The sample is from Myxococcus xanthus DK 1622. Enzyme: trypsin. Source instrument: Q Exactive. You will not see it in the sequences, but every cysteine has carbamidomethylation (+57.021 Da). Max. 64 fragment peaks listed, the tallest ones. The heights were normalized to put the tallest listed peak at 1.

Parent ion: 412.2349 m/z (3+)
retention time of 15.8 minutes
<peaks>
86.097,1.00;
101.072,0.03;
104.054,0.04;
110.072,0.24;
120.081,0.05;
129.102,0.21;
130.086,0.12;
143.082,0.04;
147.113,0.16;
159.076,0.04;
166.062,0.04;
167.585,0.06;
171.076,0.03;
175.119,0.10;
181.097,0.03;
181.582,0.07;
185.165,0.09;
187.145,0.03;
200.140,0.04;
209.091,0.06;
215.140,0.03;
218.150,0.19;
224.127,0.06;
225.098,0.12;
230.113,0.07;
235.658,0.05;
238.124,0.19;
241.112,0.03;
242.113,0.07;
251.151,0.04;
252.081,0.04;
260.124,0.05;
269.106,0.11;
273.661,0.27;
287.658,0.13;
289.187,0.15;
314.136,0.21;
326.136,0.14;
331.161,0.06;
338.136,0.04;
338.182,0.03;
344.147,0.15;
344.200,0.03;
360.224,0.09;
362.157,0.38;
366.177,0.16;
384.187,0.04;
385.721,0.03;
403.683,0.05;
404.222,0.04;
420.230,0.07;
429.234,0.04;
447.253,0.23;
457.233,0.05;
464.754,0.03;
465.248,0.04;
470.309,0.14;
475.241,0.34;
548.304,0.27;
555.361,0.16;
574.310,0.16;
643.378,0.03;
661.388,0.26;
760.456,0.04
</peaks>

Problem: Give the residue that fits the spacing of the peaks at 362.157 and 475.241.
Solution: The gap amounts to 113.084; the matching residue is leucine or isoleucine (L/I) at residue mass 113.084.

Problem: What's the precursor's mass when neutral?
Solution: Neutral mass: 1233.683 Da; formula: (m/z − 1.00728) × 3.

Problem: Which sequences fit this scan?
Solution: HSHLVLTSAAAK, 99%

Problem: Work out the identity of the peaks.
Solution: 147.113 is y1 | 218.150 is y2 | 289.187 is y3 | 360.224 is y4 | 447.253 is y5 | 548.304 is y6 | 661.388 is y7 | 760.456 is y8 | 225.098 is b2 | 362.157 is b3 | 181.582 is b3^2+ | 475.241 is b4 | 238.124 is b4^2+ | 574.310 is b5 | 287.658 is b5^2+ | 344.200 is b6^2+ | 129.102 is y1-18 | 130.086 is y1-17 | 200.140 is y2-18 | 643.378 is y7-18 | 344.147 is b3-18 | 457.233 is b4-18 | 385.721 is b7-18^2+ | 429.234 is b8-18^2+ | 464.754 is b9-18^2+ | 143.082 is internal AA | 159.076 is internal SA | 187.145 is internal LT-28 | 215.140 is internal LT | 230.113 is internal SAA | 242.113 is internal TSA-18 | 251.151 is internal HL | 260.124 is internal TSA | 331.161 is internal TSAA | 338.182 is internal SHL | 86.097 is imm(L/I) | 110.072 is imm(H)

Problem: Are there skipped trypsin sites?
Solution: Count: 0.

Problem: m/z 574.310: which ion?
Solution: Assignment for m/z 574.310: b5, i.e. the first 5 residues (HSHLV), charge 1+.